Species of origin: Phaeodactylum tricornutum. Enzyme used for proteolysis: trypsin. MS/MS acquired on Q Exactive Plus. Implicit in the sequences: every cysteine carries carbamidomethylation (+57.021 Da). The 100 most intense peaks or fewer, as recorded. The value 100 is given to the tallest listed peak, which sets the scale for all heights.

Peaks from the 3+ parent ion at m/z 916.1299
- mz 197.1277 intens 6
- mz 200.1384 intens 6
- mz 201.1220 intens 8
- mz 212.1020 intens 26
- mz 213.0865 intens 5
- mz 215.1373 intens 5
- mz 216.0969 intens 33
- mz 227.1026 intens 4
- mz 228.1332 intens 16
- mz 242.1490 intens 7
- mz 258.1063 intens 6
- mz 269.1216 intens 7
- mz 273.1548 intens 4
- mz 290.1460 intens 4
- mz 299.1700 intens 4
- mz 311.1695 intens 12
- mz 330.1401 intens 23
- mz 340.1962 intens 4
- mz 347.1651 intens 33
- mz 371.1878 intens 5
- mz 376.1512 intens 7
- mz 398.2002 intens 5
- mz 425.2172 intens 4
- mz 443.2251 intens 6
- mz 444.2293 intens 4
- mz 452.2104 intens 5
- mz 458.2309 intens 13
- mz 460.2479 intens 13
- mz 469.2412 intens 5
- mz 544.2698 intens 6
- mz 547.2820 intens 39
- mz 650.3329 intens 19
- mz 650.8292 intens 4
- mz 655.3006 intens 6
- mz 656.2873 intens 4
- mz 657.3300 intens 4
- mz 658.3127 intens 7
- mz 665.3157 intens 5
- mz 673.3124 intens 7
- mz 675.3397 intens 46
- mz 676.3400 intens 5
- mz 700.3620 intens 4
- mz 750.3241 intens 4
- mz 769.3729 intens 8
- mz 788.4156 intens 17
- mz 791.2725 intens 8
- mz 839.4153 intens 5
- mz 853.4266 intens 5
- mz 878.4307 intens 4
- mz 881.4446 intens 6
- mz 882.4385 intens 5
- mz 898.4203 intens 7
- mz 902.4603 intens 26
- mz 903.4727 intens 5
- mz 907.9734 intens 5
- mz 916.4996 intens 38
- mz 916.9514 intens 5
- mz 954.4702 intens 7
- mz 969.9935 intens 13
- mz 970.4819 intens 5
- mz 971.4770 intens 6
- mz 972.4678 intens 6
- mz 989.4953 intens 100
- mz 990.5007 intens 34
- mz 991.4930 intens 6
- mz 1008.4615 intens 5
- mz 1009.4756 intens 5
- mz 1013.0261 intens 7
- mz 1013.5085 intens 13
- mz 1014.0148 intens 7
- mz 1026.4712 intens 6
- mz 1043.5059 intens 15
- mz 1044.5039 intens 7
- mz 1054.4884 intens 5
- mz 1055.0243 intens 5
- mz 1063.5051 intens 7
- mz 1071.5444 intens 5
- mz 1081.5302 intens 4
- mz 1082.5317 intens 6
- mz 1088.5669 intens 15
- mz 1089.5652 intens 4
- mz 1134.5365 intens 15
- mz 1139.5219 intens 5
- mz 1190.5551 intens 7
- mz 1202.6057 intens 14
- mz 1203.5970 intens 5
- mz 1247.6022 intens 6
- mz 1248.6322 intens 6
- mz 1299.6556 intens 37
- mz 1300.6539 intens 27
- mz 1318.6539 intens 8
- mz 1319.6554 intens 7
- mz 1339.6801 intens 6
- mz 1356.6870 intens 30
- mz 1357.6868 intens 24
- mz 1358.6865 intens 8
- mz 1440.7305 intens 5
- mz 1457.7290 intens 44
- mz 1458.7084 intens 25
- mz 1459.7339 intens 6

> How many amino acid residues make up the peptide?
Peptide length = 25 residues.

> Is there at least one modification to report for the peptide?
None to report.

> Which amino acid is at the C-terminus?
It is arginine (R).

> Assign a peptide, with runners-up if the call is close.
TNNLTELEQFVTGPNVSNIQSIGDR, 0.99

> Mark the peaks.
mz,ion
989.4953,y_9
675.3397,y_6
1457.7290,y_14
547.2820,y_5
1299.6556,y_12
990.5007,y_9 iso1
347.1651,y_3
216.0969,b_2
1356.6870,y_13
1300.6539,y_12 iso1
902.4603,y_8
212.1020,int. PN
1357.6868,y_13 iso1
330.1401,b_3
650.3329,y_12++
788.4156,y_7
228.1332,int. NL
1043.5059,b_9
1088.5669,y_10
1202.6057,y_11
460.2479,y_4
311.1695,int. PNV
1358.6865,y_13 iso2
201.1220,int. VT
769.3729,b_7-NH3
658.3127,y_6-NH3
269.1216,int. GPN
1190.5551,b_10
898.4203,b_8-NH3
673.3124,b_6
242.1490,int. IQ
1044.5039,b_9 iso1
443.2251,b_4
200.1384,int. NL-CO
258.1063,int. EQ
655.3006,b_6-H2O
197.1277,int. LT-H2O
972.4678,y_9-NH3
1026.4712,b_9-NH3
544.2698,b_5
971.4770,y_9-H2O
676.3400,y_6 iso1
882.4385,y_24+++
398.2002,int. PNVS
215.1373,int. LT
1071.5444,y_10-NH3
371.1878,int. LEQ
1089.5652,y_10 iso1
290.1460,y_2
657.3300,y_6-H2O
650.8292,y_12++ iso1
425.2172,b_4-H2O
656.2873,b_6-NH3